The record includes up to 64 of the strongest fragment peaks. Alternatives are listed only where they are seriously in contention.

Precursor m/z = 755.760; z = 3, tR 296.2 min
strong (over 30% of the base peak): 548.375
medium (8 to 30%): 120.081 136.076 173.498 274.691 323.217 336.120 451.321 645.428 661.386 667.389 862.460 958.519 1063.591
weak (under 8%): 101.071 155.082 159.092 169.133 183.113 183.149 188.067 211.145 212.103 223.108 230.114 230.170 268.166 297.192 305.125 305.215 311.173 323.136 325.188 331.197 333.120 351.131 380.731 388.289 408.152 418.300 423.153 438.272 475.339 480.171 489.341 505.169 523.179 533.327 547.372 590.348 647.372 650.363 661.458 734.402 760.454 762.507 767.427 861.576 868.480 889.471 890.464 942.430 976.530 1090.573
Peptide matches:
1. [+304.2071]-ADVAVESLIPGLEPPVAQR | 0.90
Modified residues: a TMTpro tag on the N-terminus; Molecular formula: C95[13C]7H170N24[15N]2O31; Monoisotopic mass: 2264.2701 Da; Share of listed intensity explained: 18%; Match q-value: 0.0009; From protein: AP2-associated protein kinase 1 (Aak1, Q3UHJ0); Residues: 823-841; Order taken from the database: A1-V3, E6-S7, P10-E13, P14-R19
Assignments: [(101.071, "immonium Q"), (305.215, "cleaved tag"), (590.348, "b3"), (650.363, "y6-NH3"), (661.386, "b4"), (667.389, "y6"), (760.454, "b5"), (958.519, "b7-H2O"), (976.530, "b7"), (1063.591, "y10")]

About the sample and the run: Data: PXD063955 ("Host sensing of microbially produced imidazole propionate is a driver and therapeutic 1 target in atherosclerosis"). Species: Mus musculus. Peptides were generated by digestion with trypsin. The spectra come from Orbitrap Fusion, and fragmentation was by HCD.